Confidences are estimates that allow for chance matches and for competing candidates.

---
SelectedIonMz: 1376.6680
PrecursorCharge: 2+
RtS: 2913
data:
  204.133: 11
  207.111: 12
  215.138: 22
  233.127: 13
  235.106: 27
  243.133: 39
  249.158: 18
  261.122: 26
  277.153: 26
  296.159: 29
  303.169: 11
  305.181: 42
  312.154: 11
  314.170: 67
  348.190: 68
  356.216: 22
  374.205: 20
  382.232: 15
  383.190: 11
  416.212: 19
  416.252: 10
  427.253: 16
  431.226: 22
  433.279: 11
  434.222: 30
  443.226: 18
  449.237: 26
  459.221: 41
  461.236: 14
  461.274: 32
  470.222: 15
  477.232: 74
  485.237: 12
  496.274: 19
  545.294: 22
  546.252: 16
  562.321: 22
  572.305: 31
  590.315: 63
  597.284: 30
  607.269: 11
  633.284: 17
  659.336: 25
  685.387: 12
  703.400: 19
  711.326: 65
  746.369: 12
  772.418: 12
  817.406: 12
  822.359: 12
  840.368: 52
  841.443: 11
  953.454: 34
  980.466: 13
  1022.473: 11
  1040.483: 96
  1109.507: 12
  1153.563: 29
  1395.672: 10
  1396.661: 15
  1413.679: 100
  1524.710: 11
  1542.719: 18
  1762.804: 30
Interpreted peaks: 204.133: y2; 305.181: y3; 434.222: y4; 597.284: y5; 711.326: y6; 840.368: y7; 953.454: y8; 1040.483: y9; 1153.563: y10; 1413.679: y12; 1542.719: y13; 1762.804: y15; 243.133: b2; 314.170: b3; 477.232: b4; 590.315: b5; 703.400: b6; 416.212: y4-H2O; 822.359: y7-H2O; 1022.473: y9-H2O; 1395.672: y12-H2O; 1396.661: y12-NH3; 1524.710: y13-H2O; 296.159: b3-H2O; 459.221: b4-H2O; 572.305: b5-H2O; 685.387: b6-H2O; 772.418: b7-H2O; 215.138: a2; 449.237: a4; 562.321: a5; 207.111: internal AY-CO; 233.127: internal PY-CO; 235.106: internal AY; 249.158: internal YL-CO; 261.122: internal PY; 277.153: internal YL; 348.190: internal IAY; 374.205: internal PYI; 461.236: internal PYIS; 461.274: internal IAYL
Candidate peptides:
1. EIAYLLSSIGYEPYISLENYETGK [90%]
Mods: none; Elemental formula: C127H190N26O42; Calculated mass: 2751.3531 Da; Mass error: -11.5 ppm; Intensity explained: 79%; Bonds covered: 17 of 23; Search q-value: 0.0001; Order taken from the database: E1-I2, S7-I9, G10-Y11, P13-Y14, G23-K24

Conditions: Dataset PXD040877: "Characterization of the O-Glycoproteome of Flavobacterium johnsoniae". Organism: Flavobacterium johnsoniae UW101. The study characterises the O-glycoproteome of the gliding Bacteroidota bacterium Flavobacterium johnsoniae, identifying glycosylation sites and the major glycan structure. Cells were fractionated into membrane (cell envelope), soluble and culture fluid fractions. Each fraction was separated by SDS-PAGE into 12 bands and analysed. Sample conditions: strain: UW101; material: soluble fraction; extract: SDS-PAGE gel bands, trypsin digest. Digestion was done with trypsin. The experiment used Orbitrap Fusion Lumos as its mass spectrometer.